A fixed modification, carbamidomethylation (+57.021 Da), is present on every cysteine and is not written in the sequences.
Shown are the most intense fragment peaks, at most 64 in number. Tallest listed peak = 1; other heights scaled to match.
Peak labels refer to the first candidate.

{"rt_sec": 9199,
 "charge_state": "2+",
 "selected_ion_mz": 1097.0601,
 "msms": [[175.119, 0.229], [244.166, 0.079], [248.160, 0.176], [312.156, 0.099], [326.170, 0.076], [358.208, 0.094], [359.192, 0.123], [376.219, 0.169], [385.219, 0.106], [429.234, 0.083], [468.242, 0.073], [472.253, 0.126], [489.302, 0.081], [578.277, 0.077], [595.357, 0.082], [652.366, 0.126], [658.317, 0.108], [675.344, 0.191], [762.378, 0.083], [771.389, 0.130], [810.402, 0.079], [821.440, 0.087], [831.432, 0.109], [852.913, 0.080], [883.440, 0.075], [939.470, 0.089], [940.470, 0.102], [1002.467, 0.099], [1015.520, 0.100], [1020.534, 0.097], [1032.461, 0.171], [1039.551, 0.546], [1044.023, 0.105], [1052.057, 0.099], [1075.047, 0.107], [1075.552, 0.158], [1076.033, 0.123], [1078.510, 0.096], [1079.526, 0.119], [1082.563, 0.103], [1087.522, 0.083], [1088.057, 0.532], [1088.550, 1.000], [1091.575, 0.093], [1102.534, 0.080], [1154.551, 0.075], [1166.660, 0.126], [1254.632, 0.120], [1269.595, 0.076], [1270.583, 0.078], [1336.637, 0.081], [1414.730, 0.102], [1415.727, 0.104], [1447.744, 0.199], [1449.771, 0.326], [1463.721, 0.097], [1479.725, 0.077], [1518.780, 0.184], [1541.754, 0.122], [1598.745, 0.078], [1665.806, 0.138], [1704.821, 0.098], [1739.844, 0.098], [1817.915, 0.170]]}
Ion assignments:
y2 +TK	248.160
y3 +Q	376.219
y4 +I	489.302
y5 +Y	652.366
y8 +GTE	939.470
y9 +Y	1102.534
y14	1598.745
y18^2	1039.551
b3 +DLR	385.219
b5 +PL	595.357
b7 +PE	821.440
b9 +AQ	1020.534
b10 +A	1091.575
b11 +Y	1254.632
b14 +GTE	1541.754
b14^2	771.389
b15 +Y	1704.821
b15^2	852.913
b16 +I	1817.915
y3-H2O	358.208
y3-NH3	359.192
y10-H2O^2	578.277
b14-H2O^2	762.378
precursor-H2O^2	1088.057
precursor-NH3^2	1088.550
y8 M+1	940.470
Peptide call: DLRPLPEAQAYGTEYIQTK
Confidence in the match: 99%
Monoisotopic mass: 2192.1113 Da | Bond coverage: 11 of 18 | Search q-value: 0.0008 | Observed mass: 2192.106 Da

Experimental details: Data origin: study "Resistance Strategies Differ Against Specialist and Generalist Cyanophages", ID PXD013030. Conditions of this sample: organism: Synechococcus; treatment: cyanophage infection. Proteolysis was carried out with trypsin. The mass spectrometer used was Q Exactive, with HCD as the fragmentation method.